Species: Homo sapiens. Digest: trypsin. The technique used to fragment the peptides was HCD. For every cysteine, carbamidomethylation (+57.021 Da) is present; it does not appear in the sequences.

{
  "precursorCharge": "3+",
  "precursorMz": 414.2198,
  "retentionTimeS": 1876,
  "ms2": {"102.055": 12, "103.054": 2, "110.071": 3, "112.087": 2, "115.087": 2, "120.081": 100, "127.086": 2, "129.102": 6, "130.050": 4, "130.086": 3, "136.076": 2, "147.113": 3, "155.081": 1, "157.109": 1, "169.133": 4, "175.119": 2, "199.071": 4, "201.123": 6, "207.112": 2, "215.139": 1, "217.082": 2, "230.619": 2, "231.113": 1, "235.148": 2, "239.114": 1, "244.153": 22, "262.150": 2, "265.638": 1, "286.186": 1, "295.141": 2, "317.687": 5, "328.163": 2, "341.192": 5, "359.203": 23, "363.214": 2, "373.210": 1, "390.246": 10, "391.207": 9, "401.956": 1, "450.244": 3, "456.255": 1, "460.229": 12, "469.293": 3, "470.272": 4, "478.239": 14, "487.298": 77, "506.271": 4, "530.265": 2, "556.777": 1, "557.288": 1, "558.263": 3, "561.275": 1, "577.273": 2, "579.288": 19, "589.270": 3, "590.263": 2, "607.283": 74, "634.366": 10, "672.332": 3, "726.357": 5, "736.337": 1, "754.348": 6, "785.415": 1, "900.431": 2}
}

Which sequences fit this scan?
RSFSEFPSRK
Estimated confidence: 99%

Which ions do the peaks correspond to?
Imm-E (102.06), Imm-R-NH3 (112.09), Imm-F (120.08), y1-H2O (129.10), y1-NH3 (130.09), y1 (147.11), int SE-H2O (199.07), int SE (217.08), b4-H2O 2+ (230.62), b4-NH3 2+ (231.11), y4-H2O 2+ (235.15), y4 2+ (244.15), y2-NH3 (286.19), b5-H2O 2+ (295.14), y5 2+ (317.69), int PSR (341.19), a3 (363.21), y3 (390.25), b3 (391.21), a4 (450.24), b4-H2O (460.23), y4-NH3 (470.27), b4 (478.24), y4 (487.30), a5 (579.29), b5-H2O (589.27), b5 (607.28), y5 (634.37), a6 (726.36), b6-H2O (736.34), b6 (754.35)